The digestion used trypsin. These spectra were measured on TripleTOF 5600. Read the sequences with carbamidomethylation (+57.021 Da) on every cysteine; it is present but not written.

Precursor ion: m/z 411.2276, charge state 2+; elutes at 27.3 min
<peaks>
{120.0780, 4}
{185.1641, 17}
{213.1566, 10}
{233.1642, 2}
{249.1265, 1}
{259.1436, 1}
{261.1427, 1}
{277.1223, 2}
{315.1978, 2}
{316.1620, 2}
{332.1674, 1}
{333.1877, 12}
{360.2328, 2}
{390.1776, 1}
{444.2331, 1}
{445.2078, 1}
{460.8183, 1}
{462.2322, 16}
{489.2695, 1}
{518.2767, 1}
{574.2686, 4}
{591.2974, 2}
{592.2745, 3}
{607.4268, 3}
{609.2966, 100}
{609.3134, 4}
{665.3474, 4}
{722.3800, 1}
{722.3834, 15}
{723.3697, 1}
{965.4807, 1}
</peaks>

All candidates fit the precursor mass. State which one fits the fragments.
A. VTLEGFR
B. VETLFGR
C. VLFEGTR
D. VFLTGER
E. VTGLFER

C (VLFEGTR). Matching the b and y ions to the spectrum gives 1 for A, 1 for B, 7 for C, 3 for D and 1 for E.

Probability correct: 99%
Fragment assignments:
y5 609.2966
a2 185.1641
y4 462.2322
y6 722.3834
y3 333.1877
b2 213.1566
F immonium 120.0780
y5-NH3 592.2745
y3-NH3 316.1620
y5-H2O 591.2974
b3 360.2328
b4 489.2695
y2-NH3 259.1436
y4-NH3 445.2078